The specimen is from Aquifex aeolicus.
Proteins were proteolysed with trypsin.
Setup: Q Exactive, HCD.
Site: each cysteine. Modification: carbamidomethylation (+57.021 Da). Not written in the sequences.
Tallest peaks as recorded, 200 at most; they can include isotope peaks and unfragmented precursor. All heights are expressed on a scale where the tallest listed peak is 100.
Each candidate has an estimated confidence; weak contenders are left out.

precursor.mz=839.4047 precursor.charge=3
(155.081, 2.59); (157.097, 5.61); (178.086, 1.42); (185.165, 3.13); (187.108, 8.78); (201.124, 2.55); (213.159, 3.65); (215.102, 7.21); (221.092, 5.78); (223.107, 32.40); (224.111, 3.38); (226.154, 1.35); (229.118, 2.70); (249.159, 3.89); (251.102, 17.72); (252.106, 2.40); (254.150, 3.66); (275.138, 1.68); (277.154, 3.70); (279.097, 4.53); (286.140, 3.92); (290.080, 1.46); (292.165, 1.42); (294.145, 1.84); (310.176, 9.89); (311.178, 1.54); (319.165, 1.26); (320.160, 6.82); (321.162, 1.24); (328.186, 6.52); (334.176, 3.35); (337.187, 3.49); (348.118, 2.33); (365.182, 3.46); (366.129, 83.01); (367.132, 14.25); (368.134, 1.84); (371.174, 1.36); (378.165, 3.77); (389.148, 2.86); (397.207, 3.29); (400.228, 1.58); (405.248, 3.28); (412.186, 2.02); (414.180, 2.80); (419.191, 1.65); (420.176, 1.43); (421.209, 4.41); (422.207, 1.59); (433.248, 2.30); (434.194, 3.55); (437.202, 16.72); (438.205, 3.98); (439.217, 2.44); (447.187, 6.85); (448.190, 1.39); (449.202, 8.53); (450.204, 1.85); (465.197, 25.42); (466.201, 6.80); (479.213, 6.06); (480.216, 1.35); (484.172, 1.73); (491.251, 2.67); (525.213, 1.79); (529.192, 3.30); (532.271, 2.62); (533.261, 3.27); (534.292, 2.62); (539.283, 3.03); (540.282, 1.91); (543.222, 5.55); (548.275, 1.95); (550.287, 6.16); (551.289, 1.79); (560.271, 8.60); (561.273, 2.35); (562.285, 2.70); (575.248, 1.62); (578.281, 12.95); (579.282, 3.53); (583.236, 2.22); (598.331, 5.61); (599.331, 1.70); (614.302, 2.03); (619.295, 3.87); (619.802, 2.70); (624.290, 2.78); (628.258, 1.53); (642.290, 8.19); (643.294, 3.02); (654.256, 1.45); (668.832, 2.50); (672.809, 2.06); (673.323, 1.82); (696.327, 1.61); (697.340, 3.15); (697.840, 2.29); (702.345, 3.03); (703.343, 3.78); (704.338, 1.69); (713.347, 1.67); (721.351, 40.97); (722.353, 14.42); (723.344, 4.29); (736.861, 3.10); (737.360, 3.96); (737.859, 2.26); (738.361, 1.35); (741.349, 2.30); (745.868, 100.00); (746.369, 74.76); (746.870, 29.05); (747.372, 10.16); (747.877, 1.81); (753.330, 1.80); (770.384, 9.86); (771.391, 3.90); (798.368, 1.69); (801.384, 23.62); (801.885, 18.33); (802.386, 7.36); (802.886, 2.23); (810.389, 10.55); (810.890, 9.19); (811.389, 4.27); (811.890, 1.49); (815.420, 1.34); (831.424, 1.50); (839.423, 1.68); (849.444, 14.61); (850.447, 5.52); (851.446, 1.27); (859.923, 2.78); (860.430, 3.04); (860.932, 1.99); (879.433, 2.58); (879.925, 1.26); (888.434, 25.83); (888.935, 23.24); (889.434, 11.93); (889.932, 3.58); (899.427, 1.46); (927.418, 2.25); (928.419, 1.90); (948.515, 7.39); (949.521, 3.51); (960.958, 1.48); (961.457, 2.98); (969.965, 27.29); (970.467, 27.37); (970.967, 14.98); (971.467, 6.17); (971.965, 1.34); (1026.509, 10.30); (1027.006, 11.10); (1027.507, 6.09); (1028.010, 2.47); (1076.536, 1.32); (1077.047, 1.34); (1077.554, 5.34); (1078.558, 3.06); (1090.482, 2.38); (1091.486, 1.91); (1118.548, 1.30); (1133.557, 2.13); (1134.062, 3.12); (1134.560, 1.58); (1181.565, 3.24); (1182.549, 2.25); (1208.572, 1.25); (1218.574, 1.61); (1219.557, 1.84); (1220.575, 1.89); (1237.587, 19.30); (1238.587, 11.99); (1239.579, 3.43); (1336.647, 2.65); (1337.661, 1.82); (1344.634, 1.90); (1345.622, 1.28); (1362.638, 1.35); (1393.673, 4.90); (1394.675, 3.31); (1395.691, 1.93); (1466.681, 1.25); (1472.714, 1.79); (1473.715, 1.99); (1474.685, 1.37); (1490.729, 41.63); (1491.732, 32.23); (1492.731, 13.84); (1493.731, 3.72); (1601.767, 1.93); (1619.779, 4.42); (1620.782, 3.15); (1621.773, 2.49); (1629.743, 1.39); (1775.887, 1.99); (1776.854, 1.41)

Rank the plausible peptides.
SYDVLYGVEPGVCEVKPGQEYK, 99%

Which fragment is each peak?
155.081: PG internal
157.097: GV internal
185.165: VL-28 internal
187.108: DV-28 internal
201.124: VE-28 internal
213.159: VL internal
215.102: DV internal
221.092: YG internal
223.107: a2
224.111: a2 13C
226.154: KP internal
229.118: VE internal
249.159: LY-28 internal
251.102: b2
252.106: b2 13C
254.150: PGV internal
275.138: y4-18^2+
277.154: LY internal
279.097: YD internal
286.140: GVE internal
290.080: CE internal
292.165: y2-18
310.176: y2
311.178: y2 13C
320.160: YGV internal
321.162: YGV internal 13C
328.186: DVL internal
334.176: LYG internal
348.118: b3-18
366.129: b3
367.132: b3 13C
368.134: b3 13C2
378.165: YDV internal
389.148: VCE internal
414.180: PGVC internal
421.209: y3-18
437.202: a4
438.205: a4 13C
439.217: y3
447.187: b4-18
448.190: b4-18 13C
449.202: YGVE internal
450.204: YGVE internal 13C
465.197: b4
466.201: b4 13C
491.251: YDVL internal
539.283: y9^2+
543.222: PGVCE internal
550.287: a5
551.289: a5 13C
560.271: b5-18
561.273: b5-18 13C
575.248: PGQEY internal
578.281: b5
579.282: b5 13C
619.295: y10^2+
619.802: y10^2+ 13C
642.290: PGVCEV internal
643.294: PGVCEV internal 13C
668.832: y11^2+
697.340: y12^2+
697.840: y12^2+ 13C
703.343: y6-18
713.347: a6
721.351: y6
722.353: y6 13C
736.861: y13-18^2+
737.360: y13-17^2+
737.859: y13-17^2+ 13C
738.361: y13-17^2+ 13C2
741.349: b6
745.868: y13^2+
746.369: y13^2+ 13C
746.870: y13^2+ 13C2
747.372: y13^2+ 13C3
798.368: b7
801.384: y14-18^2+
801.885: y14-18^2+ 13C
802.386: y14-18^2+ 13C2
802.886: y14-18^2+ 13C3
810.389: y14^2+
810.890: y14^2+ 13C
811.389: y14^2+ 13C2
811.890: y14^2+ 13C3
849.444: y7
850.447: y7 13C
851.446: y7 13C2
859.923: y15^2+
860.430: y15^2+ 13C
860.932: y15^2+ 13C2
888.434: y16^2+
888.935: y16^2+ 13C
889.434: y16^2+ 13C2
889.932: y16^2+ 13C3
948.515: y8
949.521: y8 13C
960.958: y17-18^2+
961.457: y17-17^2+
969.965: y17^2+
970.467: y17^2+ 13C
970.967: y17^2+ 13C2
971.467: y17^2+ 13C3
1026.509: y18^2+
1027.006: y18^2+ 13C
1027.507: y18^2+ 13C2
1028.010: y18^2+ 13C3
1077.554: y9
1078.558: y9 13C
1133.557: y20^2+
1134.062: y20^2+ 13C
1134.560: y20^2+ 13C2
1237.587: y10
1238.587: y10 13C
1336.647: y11
1337.661: y11 13C
1393.673: y12
1394.675: y12 13C
1472.714: y13-18
1473.715: y13-17
1490.729: y13
1491.732: y13 13C
1492.731: y13 13C2
1493.731: y13 13C3
1601.767: y14-18
1619.779: y14
1620.782: y14 13C
1621.773: y14 13C2

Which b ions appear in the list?
b2, b3, b4, b5, b6 and b7.

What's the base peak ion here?
Ion: y13^2+. m/z: 745.868. Corresponds to the last 13 residues (PGVCEVKPGQEYK), charge 2+.

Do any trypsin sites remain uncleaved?
It has none.

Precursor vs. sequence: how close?
The m/z should be 839.4053 in theory, so the error is -0.7 ppm.